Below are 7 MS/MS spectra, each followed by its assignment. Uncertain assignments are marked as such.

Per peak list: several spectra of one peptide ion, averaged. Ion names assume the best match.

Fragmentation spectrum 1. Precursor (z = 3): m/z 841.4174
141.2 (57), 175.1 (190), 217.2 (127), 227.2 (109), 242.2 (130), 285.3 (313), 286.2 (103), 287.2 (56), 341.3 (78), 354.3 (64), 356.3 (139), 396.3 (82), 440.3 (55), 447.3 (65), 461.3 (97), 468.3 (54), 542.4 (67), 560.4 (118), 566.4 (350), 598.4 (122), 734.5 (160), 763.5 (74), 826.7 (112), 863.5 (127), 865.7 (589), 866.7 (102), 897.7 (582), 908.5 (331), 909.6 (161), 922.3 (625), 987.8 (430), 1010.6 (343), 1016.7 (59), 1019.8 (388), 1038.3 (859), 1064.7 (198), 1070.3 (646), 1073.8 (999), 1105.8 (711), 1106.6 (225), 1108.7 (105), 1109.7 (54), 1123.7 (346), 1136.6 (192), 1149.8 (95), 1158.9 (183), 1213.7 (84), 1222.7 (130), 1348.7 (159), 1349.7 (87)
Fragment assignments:
y1+: 175.1
a4+: 285.3
y5++: 341.3
a5+: 356.3
b6-NH3+: 468.3
y4+: 566.4
b7-H2O+: 598.4
y13++: 826.7
y15++: 897.7
y7+: 908.5
y7+ 13C: 909.6
y17-H2O++: 1010.6
y17++: 1019.8
y18++: 1070.3
y19++: 1105.8
y9+: 1136.6
y11+: 1348.7
y11+ 13C: 1349.7
Top hit: AAGLATMIAAM(ox)RPDIDNIDEYVR
Probability: 98%
Modified residues: oxidation on M11
Molecular formula: C107H176N30O36S2

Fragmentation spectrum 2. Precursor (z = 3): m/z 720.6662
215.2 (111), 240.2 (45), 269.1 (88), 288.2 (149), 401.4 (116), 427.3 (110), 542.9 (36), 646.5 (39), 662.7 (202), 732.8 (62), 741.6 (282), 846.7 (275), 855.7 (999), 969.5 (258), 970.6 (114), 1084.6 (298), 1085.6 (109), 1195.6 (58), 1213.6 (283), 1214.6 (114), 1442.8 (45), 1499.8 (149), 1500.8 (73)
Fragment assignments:
y2+: 288.2
y3+: 401.4
y9++: 542.9
y13-H2O++: 741.6
y15-H2O++: 846.7
y15++: 855.7
y8+: 969.5
y8+ 13C: 970.6
y9+: 1084.6
y9+ 13C: 1085.6
y10-H2O+: 1195.6
y10+: 1213.6
y10+ 13C: 1214.6
y12+: 1442.8
y13+: 1499.8
y13+ 13C: 1500.8
Top hit: ESSFPLGTQEDSDNDHLLR
Probability: 90%
Modified residues: none
Molecular formula: C90H138N26O36

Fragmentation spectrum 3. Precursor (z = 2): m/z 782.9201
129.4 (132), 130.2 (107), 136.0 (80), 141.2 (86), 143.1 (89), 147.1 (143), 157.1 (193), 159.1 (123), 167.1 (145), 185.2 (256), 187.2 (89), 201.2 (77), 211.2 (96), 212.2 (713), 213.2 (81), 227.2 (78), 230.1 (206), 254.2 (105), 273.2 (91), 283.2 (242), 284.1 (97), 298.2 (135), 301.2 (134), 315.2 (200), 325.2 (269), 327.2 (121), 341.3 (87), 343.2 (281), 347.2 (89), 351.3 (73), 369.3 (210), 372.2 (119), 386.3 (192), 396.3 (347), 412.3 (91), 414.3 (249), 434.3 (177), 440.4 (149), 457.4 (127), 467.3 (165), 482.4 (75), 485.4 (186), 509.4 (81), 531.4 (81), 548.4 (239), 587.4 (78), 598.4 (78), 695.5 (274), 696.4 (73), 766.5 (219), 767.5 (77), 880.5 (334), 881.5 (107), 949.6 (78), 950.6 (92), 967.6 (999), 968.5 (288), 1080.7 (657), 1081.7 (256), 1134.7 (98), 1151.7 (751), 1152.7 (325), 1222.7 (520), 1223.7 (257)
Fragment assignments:
b2-H2O+: 141.2
y1+: 147.1
b2+: 159.1
b3-H2O+: 212.2
b3+: 230.1
a4+: 315.2
b4-H2O+: 325.2
b4+: 343.2
y3+: 347.2
a5+: 386.3
b5-H2O+: 396.3
b5+: 414.3
y4+: 434.3
a6+: 457.4
b6-H2O+: 467.3
b6+: 485.4
y5-NH3+: 531.4
y5+: 548.4
b7+: 598.4
y6+: 695.5
y6+ 13C: 696.4
y7+: 766.5
y7+ 13C: 767.5
y8+: 880.5
y8+ 13C: 881.5
y9-H2O+: 949.6
y9+: 967.6
y9+ 13C: 968.5
y10+: 1080.7
y10+ 13C: 1081.7
y11-NH3+: 1134.7
y11+: 1151.7
y11+ 13C: 1152.7
y12+: 1222.7
y12+ 13C: 1223.7
Top hit: ASALAALSNAFNSSLK
Probability: 99%
Modified residues: none
Molecular formula: C68H113N19O23

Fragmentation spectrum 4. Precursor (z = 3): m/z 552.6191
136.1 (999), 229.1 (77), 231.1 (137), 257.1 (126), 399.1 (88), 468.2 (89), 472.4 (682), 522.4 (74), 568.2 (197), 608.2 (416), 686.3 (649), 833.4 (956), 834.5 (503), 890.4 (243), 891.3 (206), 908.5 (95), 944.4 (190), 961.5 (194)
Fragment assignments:
imm. Y: 136.1
b2+: 229.1
b4++: 257.1
b5-H2O+: 608.2
b8-H2O+: 908.5
Top hit: EVFHLAQTYGLYSK
Probability: 60%
Next best: something unlisted (prob. 40%)

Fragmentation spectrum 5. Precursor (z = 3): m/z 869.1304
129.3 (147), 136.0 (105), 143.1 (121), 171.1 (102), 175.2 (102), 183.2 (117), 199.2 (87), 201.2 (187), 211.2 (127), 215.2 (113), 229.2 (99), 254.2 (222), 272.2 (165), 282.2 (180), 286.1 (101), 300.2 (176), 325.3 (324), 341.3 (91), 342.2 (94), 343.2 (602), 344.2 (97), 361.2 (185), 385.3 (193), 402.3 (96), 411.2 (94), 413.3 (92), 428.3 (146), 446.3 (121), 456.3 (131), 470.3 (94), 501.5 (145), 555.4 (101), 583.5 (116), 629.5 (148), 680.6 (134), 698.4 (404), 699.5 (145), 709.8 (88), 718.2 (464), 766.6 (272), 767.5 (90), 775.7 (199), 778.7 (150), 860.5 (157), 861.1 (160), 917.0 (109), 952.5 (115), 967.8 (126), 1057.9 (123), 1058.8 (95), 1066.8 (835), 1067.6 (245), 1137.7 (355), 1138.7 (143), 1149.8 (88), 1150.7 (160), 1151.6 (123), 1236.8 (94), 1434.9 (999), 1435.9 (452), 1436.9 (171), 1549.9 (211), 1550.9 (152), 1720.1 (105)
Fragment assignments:
b2+: 143.1
y1+: 175.2
y2-NH3+: 272.2
b4-H2O+: 343.2
b4+: 361.2
y3-NH3+: 385.3
y3+: 402.3
a5+: 446.3
b5-H2O+: 456.3
y4+: 501.5
y15+++: 555.4
y5+: 629.5
y13++: 718.2
y6+: 766.6
y6+ 13C: 767.5
y14++: 775.7
y16++: 860.5
y17++: 917.0
y8+: 952.5
y18++: 967.8
y20++: 1066.8
y10+: 1137.7
y10+ 13C: 1138.7
y11+: 1236.8
y13+: 1434.9
y13+ 13C: 1435.9
y14+: 1549.9
y14+ 13C: 1550.9
y16+: 1720.1
Top hit: AAMSIPTTLGLDPTVANSVHQVINR
Probability: 99%
Modified residues: none
Molecular formula: C112H189N33O36S

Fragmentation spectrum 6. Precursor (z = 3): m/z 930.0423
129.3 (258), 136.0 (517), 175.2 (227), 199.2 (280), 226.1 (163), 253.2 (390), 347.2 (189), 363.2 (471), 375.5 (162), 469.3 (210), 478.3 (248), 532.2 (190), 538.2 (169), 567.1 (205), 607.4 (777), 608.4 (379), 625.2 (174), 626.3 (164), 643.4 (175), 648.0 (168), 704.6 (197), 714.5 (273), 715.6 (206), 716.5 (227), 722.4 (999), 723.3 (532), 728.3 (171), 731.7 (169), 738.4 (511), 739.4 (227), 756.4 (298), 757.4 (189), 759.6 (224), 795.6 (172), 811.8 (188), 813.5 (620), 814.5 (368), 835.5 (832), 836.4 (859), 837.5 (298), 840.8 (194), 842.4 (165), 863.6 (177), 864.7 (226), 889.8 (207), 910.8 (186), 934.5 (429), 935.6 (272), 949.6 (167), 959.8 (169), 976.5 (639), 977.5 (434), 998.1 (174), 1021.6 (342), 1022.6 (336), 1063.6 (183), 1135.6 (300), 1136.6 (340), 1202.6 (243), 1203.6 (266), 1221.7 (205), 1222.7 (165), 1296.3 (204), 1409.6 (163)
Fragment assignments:
imm. Y: 136.0
y1+: 175.2
b2+: 253.2
y3+: 363.2
b4+: 469.3
y4+: 478.3
b10++: 532.2
b5-H2O+: 538.2
y5+: 607.4
y5+ 13C: 608.4
b6-H2O+: 625.2
b6+: 643.4
b12++: 648.0
y6+: 722.4
y6+ 13C: 723.3
b7-H2O+: 738.4
b7-H2O+ 13C: 739.4
b7+: 756.4
b7+ 13C: 757.4
b8+: 813.5
b8+ 13C: 814.5
y7+: 835.5
y15++: 863.6
y8+: 934.5
y8+ 13C: 935.6
b9+: 976.5
y9+: 1021.6
b10+: 1063.6
y10+: 1136.6
b13+: 1409.6
Top hit: DHDTSSLGYSC(cam)ADNEN(deam)SVIDEDSTR
Probability: 50%
Next best: DHDTSSLGYSC(cam)ADN(deam)ENSVIDEDSTR (prob. 45%)
The peaks do not settle the modification site.

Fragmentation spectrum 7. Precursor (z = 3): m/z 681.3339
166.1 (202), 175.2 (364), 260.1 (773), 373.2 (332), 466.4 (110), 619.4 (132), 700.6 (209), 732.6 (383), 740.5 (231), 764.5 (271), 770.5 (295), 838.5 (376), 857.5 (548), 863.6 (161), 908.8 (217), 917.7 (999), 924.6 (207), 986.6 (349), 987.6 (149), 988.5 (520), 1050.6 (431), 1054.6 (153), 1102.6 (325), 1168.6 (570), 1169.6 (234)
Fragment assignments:
y1+: 175.2
b5+: 466.4
y13++ or b14++: 732.6
y7+: 838.5
y17-H2O++: 908.8
y17++: 917.7
y10+: 1168.6
y10+ 13C: 1169.6
Top hit: AHVSALTGHDNTVC(cam)SVFAR
Probability: 90%
Modified residues: carbamidomethylation on C14
Molecular formula: C86H136N28O28S

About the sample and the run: The sample is from Zea mays. Which fragmentation method? HCD. Expect fragment mass errors of up to 0.5 m/z.